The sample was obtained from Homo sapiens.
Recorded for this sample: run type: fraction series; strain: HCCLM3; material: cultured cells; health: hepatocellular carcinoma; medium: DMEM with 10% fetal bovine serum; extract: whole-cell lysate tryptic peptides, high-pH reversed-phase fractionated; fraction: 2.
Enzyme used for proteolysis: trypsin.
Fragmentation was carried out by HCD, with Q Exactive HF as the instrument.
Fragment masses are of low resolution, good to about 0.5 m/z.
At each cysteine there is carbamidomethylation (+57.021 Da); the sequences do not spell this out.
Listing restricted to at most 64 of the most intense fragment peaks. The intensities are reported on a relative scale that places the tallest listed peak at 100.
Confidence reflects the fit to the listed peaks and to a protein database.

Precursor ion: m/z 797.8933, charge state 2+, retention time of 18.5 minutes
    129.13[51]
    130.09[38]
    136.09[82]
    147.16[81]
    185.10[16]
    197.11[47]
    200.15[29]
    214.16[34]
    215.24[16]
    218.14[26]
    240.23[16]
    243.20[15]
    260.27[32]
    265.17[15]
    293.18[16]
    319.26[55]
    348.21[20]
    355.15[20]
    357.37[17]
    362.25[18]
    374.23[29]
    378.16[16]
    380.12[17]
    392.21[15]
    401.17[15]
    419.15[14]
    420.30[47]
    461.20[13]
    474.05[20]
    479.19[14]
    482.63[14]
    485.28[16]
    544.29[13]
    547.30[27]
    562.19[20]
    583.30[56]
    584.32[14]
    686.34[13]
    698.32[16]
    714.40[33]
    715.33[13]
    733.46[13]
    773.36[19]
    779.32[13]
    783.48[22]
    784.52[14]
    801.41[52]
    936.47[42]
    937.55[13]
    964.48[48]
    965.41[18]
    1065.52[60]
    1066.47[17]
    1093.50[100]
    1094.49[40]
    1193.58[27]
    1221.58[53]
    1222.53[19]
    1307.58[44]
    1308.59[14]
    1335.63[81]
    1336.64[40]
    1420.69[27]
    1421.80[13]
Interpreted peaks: y1-H2O = 129.13, imm. Y = 136.09, y1 = 147.16, b2-NH3 = 197.11, b2 = 214.16, y2-NH3 = 243.20, y2 = 260.27, b3-H2O = 293.18, y3 = 374.23, y4-NH3 = 485.28, b10(2+) = 547.30, a7 = 686.34, b7 = 714.40, b7 isotope = 715.33, b8-H2O = 783.48, b8-H2O isotope = 784.52, b8 = 801.41, b9 = 964.48, b9 isotope = 965.41, b10 = 1093.50, b10 isotope = 1094.49, a11 = 1193.58, b11 = 1221.58, b11 isotope = 1222.53, b12 = 1335.63, b12 isotope = 1336.64, a13 = 1420.69
Leading candidate: GRPTSSQSYEQNIK
Posterior probability: 99%
Other candidates: n/a
Modifications: none | Theoretical neutral mass: 1593.7747 Da | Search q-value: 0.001 | Measured neutral mass: 1593.772 Da | Cleavage: one end was not made by the enzyme | Order not fixed by the main ion series: G1-R2, P3-Q7